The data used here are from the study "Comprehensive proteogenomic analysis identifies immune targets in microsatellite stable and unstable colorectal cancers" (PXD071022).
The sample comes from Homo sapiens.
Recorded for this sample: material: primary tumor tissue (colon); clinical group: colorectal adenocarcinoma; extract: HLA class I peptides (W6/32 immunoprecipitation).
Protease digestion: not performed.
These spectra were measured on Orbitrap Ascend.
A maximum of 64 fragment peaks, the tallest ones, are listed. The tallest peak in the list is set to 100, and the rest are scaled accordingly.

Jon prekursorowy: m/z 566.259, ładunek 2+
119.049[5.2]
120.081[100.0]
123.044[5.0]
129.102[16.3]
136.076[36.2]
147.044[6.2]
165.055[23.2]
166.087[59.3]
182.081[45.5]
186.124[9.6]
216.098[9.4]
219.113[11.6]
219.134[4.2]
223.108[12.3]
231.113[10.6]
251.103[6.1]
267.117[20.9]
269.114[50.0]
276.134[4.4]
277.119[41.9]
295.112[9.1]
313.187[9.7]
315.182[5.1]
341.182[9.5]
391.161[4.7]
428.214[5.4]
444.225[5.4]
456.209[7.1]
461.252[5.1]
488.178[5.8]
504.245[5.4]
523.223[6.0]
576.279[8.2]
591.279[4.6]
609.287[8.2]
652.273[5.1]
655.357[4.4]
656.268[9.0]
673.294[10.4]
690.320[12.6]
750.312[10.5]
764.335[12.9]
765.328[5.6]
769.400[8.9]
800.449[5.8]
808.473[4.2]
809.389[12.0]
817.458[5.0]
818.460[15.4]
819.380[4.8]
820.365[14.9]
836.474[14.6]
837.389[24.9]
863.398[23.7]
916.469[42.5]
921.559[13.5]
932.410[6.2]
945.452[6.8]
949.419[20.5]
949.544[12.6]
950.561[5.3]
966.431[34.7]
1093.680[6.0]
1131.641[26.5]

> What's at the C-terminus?
F, phenylalanine.

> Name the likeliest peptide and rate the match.
GKFQDNFEF
Posterior probability: 99%
Other contenders: nothing close

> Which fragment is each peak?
{"120.08": "immonium F", "166.09": "y1", "277.12": "y2-H2O", "966.43": "b8", "837.39": "b7", "820.37": "b7-NH3", "690.32": "b6", "673.29": "b6-NH3", "186.12": "b2", "576.28": "b5", "444.23": "b4-NH3", "461.25": "b4", "315.18": "b3-H2O", "819.38": "b7-H2O", "391.16": "internal FQD"}